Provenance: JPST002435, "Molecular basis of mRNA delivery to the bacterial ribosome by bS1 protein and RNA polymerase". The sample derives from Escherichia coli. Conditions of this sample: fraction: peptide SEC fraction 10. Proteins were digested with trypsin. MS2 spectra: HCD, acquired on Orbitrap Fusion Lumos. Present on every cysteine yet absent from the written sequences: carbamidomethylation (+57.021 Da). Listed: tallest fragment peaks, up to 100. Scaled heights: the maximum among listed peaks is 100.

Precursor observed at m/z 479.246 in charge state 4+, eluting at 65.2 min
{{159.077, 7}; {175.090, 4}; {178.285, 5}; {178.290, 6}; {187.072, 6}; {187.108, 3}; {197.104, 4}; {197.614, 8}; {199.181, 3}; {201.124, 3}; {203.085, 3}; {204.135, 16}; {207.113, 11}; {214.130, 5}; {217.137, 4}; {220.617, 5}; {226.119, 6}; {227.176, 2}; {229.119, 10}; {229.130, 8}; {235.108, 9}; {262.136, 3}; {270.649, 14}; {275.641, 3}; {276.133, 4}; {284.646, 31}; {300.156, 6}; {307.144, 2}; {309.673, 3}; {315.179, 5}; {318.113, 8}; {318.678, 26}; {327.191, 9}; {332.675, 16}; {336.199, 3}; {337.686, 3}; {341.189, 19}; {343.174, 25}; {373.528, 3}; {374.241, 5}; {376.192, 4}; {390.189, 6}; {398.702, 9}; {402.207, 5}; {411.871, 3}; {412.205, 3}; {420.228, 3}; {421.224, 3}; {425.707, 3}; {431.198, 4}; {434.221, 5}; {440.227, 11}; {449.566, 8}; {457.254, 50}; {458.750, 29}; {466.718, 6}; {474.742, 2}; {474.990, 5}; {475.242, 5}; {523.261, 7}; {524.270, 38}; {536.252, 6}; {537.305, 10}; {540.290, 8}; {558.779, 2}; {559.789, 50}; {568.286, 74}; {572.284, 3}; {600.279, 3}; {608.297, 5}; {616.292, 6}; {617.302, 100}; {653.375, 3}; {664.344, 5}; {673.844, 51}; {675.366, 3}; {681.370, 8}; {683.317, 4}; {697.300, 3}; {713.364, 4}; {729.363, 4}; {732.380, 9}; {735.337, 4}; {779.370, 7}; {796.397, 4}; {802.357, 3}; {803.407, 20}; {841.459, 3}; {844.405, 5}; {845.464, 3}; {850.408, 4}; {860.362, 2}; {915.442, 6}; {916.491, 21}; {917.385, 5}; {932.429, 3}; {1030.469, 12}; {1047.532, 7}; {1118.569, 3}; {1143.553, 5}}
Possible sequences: {"GREPQLDAMLEHYGIKG": 0.99}
Calculated mass: 1912.9465 Da
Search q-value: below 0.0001
From protein: Oligopeptidase A (prlC, P27298)
Position in protein: 664-680
Taxon: Escherichia coli
Order taken from the database: G1-R2, G14-I15, K16-G17
Peak annotations:
ion	m/z
DA-CO internal	159.077
AM-CO internal	175.090
DA internal	187.072
y2-NH3	187.108
b2-NH3	197.104
LD-CO internal	201.124
AM internal	203.085
y2	204.135
b2	214.130
b4²⁺	220.617
PQ internal	226.119
LD internal	229.119
b5-H2O²⁺	275.641
b5-NH3²⁺	276.133
b5²⁺	284.646
LDA internal	300.156
a3	315.179
DAM internal	318.113
b6-NH3²⁺	332.675
y6²⁺	337.686
b6²⁺	341.189
b3	343.174
y10³⁺	373.528
y4	374.241
b7-NH3²⁺	390.189
b7²⁺	398.702
y7²⁺	402.207
y11³⁺	411.871
y11³⁺ 13C	412.205
b8-NH3²⁺	425.707
LDAM internal	431.198
b8²⁺	434.221
b4	440.227
y12³⁺	449.566
y8²⁺	458.750
prec-H2O⁴⁺	474.742
prec-NH3⁴⁺	474.990
prec-NH3⁴⁺ 13C	475.242
y9²⁺	524.270
y5	537.305
a5	540.290
y10²⁺	559.789
b5	568.286
y11-H2O²⁺	608.297
y11²⁺	617.302
a6	653.375
b6-NH3	664.344
y12²⁺	673.844
b6	681.370
y13-NH3²⁺	729.363
b7-NH3	779.370
b7	796.397
y7	803.407
b8-NH3	850.408
y8	916.491
y9	1047.532
y10	1118.569